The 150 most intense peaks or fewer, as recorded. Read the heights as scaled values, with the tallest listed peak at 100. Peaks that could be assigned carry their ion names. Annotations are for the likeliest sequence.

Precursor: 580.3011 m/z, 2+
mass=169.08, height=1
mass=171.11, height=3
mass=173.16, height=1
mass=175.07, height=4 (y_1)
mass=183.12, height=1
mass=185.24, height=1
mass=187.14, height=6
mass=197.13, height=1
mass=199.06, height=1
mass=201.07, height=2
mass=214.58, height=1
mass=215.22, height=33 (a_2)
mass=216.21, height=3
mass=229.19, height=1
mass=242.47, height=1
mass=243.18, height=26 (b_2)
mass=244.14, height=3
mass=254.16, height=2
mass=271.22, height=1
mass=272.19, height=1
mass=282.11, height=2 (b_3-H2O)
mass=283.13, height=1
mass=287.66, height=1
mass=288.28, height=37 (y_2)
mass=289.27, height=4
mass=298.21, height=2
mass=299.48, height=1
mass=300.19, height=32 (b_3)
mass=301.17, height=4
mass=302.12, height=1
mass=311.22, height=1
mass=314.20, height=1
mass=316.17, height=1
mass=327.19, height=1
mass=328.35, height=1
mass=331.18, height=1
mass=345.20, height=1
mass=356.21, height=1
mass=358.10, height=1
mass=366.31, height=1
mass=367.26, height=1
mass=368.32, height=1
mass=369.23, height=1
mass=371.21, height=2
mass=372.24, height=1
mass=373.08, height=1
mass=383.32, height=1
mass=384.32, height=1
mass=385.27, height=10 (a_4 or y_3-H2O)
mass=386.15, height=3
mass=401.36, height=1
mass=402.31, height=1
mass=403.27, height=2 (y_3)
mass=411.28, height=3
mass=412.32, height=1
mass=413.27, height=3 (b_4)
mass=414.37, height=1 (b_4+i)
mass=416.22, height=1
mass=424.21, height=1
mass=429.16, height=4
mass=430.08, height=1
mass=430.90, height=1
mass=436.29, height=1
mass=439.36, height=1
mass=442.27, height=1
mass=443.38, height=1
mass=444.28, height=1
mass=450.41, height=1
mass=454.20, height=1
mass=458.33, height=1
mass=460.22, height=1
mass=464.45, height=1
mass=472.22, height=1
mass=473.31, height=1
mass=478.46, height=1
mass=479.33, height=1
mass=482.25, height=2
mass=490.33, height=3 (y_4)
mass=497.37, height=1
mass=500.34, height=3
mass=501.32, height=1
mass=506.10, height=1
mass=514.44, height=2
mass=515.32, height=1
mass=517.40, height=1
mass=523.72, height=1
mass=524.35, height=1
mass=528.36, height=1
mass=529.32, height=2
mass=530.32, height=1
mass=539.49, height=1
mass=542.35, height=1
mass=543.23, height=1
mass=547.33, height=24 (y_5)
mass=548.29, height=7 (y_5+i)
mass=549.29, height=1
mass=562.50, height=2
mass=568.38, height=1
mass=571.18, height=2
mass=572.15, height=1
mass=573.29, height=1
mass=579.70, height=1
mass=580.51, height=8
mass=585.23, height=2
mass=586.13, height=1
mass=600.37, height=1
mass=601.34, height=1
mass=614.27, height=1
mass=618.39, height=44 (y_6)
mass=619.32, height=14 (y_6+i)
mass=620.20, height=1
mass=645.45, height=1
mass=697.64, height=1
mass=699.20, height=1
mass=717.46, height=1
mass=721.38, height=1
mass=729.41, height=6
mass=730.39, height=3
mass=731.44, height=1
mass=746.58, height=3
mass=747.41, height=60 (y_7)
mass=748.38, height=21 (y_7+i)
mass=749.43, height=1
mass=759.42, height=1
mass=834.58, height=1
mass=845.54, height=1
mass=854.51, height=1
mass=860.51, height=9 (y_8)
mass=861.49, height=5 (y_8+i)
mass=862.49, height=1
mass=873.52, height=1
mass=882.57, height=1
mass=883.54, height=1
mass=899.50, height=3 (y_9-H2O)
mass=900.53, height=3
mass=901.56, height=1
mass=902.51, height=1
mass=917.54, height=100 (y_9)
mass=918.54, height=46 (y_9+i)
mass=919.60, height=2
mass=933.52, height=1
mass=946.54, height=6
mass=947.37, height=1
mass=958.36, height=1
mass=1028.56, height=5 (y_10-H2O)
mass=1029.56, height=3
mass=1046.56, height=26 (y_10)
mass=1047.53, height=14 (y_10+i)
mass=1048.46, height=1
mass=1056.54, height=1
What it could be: {"IEGLEAGSDIR": "near certain"}
Modifications: none
Theoretical neutral mass: 1158.5881 Da
Share of listed intensity explained: 75%
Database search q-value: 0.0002

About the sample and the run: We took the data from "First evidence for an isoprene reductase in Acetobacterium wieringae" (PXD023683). The sample was digested using trypsin. Instrument = Orbitrap Fusion Lumos; fragmentation = HCD. Low-resolution MS/MS; allow 0.5 m/z on fragment masses.